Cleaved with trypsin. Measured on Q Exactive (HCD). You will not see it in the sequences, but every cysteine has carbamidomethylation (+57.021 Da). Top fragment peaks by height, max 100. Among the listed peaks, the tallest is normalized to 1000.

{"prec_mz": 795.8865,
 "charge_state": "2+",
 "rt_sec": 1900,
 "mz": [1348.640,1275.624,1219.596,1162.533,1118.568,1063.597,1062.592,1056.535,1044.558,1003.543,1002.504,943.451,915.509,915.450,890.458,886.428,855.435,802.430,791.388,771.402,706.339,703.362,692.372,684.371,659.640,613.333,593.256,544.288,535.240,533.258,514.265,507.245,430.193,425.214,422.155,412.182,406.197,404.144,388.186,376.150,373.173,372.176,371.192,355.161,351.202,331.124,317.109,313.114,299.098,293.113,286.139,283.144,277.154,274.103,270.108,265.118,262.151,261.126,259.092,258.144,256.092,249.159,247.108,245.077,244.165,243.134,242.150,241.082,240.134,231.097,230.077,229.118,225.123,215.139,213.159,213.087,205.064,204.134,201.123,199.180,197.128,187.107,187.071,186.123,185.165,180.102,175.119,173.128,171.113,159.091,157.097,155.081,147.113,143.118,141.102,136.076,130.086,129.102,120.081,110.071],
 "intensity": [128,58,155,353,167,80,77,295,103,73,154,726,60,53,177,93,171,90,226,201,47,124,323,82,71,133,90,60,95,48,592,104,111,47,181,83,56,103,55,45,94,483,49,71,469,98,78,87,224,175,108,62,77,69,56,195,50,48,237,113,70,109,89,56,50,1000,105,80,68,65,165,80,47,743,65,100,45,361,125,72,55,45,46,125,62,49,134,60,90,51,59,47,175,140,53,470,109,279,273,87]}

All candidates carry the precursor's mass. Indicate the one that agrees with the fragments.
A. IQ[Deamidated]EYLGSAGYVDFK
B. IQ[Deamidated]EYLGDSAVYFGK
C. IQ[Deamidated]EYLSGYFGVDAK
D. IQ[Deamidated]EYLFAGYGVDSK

Candidate B: IQ[Deamidated]EYLGDSAVYFGK. Tally of matched b and y ions: 9 for A, 15 for B, 8 for C and 8 for D.

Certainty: high
Explained peaks:
120.081,immonium F
129.102,y1-H2O
130.086,y1-NH3
136.076,immonium Y
143.118,internal-LG-CO
147.113,y1
171.113,internal-LG
186.123,y2-H2O
187.107,y2-NH3
204.134,y2
215.139,a2
225.123,b2-H2O
231.097,internal-Q[Deamidated]E-CO
240.134,internal-SAV-H2O
241.082,internal-Q[Deamidated]E-H2O
243.134,b2
249.159,internal-YL-CO
256.092,internal-DSA-H2O
258.144,internal-SAV
259.092,internal-Q[Deamidated]E
265.118,internal-EY-CO
274.103,internal-DSA
277.154,internal-YL
286.139,internal-LGD
293.113,internal-EY
331.124,internal-GDSA
351.202,y3
372.176,b3
373.173,internal-LGDS
388.186,internal-EYL-H2O
404.144,internal-Q[Deamidated]EY-H2O
406.197,internal-EYL
422.155,internal-Q[Deamidated]EY
507.245,a4
514.265,y4
535.240,b4
613.333,y5
684.371,y6
771.402,y7
886.428,y8
943.451,y9
1056.535,y10
1219.596,y11
1348.640,y12